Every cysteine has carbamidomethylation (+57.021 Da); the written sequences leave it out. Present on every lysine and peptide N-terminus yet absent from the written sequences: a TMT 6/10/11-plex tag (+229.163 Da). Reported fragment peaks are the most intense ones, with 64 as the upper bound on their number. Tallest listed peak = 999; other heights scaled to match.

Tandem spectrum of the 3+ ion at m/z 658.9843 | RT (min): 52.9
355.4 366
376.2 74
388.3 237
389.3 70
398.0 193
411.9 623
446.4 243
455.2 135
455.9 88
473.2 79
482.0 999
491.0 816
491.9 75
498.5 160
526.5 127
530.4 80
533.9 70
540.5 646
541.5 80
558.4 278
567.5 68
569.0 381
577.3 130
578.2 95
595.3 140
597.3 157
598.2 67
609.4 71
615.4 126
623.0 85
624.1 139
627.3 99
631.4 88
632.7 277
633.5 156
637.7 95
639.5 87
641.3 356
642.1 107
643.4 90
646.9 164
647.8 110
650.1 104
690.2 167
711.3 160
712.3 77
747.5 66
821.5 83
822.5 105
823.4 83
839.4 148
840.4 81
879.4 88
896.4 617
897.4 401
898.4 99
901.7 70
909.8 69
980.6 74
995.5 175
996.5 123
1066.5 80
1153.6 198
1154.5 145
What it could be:
#1 HNNNISAVGQNDFCR, 99%
Cleavages seen: 10 of 14 | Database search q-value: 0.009 | Protein's organism: Mus musculus | Neutral mass: 1973.931 Da | Termini: one end was not made by the enzyme | Order not shown by the fragments: H1-N3, F13-R15
What each peak is: y4 at 597.3, y5 at 711.3, y6 at 839.4, y7 at 896.4, y8 at 995.5, y8 2+ at 498.5, y9 at 1066.5, y9 2+ at 533.9, y10 at 1153.6, b3 at 595.3, b4 2+ at 355.4, b5 at 822.5, b5 2+ at 411.9, b7 at 980.6, b7 2+ at 491.0, b8 2+ at 540.5, b9 2+ at 569.0, b11 2+ at 690.2, b12 2+ at 747.5, b7-H2O 2+ at 482.0, a3 at 567.5, y10 2+ or b3-H2O at 577.3, y4 iso1 at 598.2, y5 iso1 at 712.3, y6 iso1 at 840.4, y7 iso1 at 897.4, y8 iso1 at 996.5, y10 iso1 at 1154.5

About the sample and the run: The sample material stems from Mus musculus. Peptides were produced with trypsin as the protease. Which instrument and fragmentation? Orbitrap Fusion Lumos and CID. Low-resolution MS/MS; allow 0.5 m/z on fragment masses.